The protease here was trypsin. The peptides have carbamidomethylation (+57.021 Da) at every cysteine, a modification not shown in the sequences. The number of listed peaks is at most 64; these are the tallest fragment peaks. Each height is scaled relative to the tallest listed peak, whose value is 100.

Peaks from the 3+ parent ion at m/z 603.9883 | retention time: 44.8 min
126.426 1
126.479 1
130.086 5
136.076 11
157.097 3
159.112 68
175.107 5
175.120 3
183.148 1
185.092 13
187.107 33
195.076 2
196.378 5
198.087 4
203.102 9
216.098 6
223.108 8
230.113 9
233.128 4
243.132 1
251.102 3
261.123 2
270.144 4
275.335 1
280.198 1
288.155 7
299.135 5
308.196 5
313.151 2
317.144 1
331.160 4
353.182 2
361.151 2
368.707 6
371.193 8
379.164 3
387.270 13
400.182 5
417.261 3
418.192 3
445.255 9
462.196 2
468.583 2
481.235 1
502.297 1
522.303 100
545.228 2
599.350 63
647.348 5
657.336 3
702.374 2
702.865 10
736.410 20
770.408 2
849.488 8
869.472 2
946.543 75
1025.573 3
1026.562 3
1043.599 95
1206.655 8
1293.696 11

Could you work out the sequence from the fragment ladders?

A precursor at m/z 603.9883 with charge 3+ means a neutral mass of 1808.943 Da.

y ladder from the C-terminus, baseline water + proton = 19.018:
y1 175.120: +156.102 = R
y3 387.270: +212.150 = possibly L/I + V (order not shown)
y4 502.297: +115.027 = D
y5 599.350: +97.053 = P
y6 736.410: +137.060 = H
y7 849.488: +113.078 = L/I
y8 946.543: +97.055 = P
y9 1043.599: +97.056 = P
y10 1206.655: +163.056 = Y
y11 1293.696: +87.041 = S
Last y ion to MH+: 516.25 = residues not identified by this step

b ions read from the N-terminal end; the starting point is a proton (1.007):
b2 187.107: +186.100 = possibly S + V (order not shown)
b3 288.155: +101.048 = T

Across the two ladders, b 288.155 to the complement of y 1293.696: 229.11 = possibly Q + T (order not shown)

That gives <186.100>T<229.11>SYPPLHPD<212.150>R; these steps do not settle the rest. Any L could be I.

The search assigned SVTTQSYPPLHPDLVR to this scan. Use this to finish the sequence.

SV accounts for the 186.100 gap (calc. 186.100).
TQ accounts for the 229.11 gap (calc. 229.106).
LV accounts for the 212.150 gap (calc. 212.152).
The whole peptide comes to 1808.942 Da, against 1808.943 measured.

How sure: firm
Assignments: 522.303 (y(9)++), 1043.599 (y(9)), 946.543 (y(8)), 159.112 (a(2)), 599.350 (y(5)), 187.107 (b(2)), 736.410 (y(6)), 387.270 (y(3)), 185.092 (internal TT-H2O), 1293.696 (y(11)), 136.076 (Y immonium), 702.865 (y(12)-NH3++), 203.102 (internal TT), 230.113 (internal TQ), 445.255 (internal PPLH), 223.108 (internal SY-CO), 849.488 (y(7)), 371.193 (b(4)-H2O), 1206.655 (y(10)), 288.155 (b(3)), 368.707 (y(6)++), 216.098 (internal QS), 647.348 (y(11)++), 299.135 (internal TQS-H2O), 308.196 (internal PPL), 175.107 (internal TT-CO), 270.144 (b(3)-H2O), 331.160 (internal TTQ), 233.128 (internal YP-CO), 198.087 (internal QS-H2O), 251.102 (internal SY), 418.192 (internal TTQS), 1026.562 (y(9)-NH3), 175.120 (y(1)), 657.336 (internal PPLHPD), 261.123 (internal YP), 702.374 (y(12)-H2O++), 313.151 (internal TTQ-H2O), 317.144 (internal TQS), 502.297 (y(4))